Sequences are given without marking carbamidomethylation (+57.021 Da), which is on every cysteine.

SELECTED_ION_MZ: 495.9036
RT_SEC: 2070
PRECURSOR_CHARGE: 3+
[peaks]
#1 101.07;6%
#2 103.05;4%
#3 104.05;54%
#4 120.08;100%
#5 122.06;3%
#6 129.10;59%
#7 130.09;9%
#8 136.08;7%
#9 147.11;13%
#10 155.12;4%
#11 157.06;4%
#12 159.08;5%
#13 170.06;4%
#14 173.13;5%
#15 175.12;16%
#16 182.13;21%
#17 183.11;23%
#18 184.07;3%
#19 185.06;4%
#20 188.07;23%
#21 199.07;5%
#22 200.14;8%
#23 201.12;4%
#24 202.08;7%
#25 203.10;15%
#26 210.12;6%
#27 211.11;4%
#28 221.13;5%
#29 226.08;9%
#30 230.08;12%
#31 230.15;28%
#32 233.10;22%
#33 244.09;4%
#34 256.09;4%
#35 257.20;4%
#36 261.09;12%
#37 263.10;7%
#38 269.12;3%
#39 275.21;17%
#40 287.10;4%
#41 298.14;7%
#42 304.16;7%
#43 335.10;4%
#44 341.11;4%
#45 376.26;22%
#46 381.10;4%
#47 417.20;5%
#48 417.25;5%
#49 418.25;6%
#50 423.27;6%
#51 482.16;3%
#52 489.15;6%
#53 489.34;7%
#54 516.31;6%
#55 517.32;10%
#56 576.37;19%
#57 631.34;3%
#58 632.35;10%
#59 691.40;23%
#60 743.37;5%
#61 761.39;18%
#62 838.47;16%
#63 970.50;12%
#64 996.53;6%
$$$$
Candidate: MENDGTFDSLTKK
Match confidence: 0.99
Modifications: none | Elemental formula: C62H100N16O24S | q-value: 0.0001 | From protein: Small ribosomal subunit protein uS2 (rpsB, A0AA87TEF1) | Position in protein: 120-132 | Residues whose order the peaks leave open: M1-E2, N3-D4, G5-T6
Annotated peaks:
imm. M	104.05
imm. F	120.08
y1-H2O	129.10
y1-NH3	130.09
y1	147.11
internal-GT	159.08
internal-SL-CO	173.13
internal-SL-H2O	183.11
internal-SL	201.12
internal-ND-CO	202.08
internal-EN-H2O	226.08
internal-ND	230.08
internal-TK	230.15
a2	233.10
internal-EN	244.09
y2-H2O	257.20
b2	261.09
internal-FD	263.10
y2	275.21
internal-NDG	287.10
y3	376.26
internal-DSLT	417.20
y4	489.34
y5	576.37
y6	691.40
y7	838.47
y9	996.53

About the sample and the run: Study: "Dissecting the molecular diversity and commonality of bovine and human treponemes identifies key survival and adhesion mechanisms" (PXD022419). Recorded for this sample: organism: Treponema sp. T19; material: cell pellet. The digest was prepared with trypsin. Run on Q Exactive.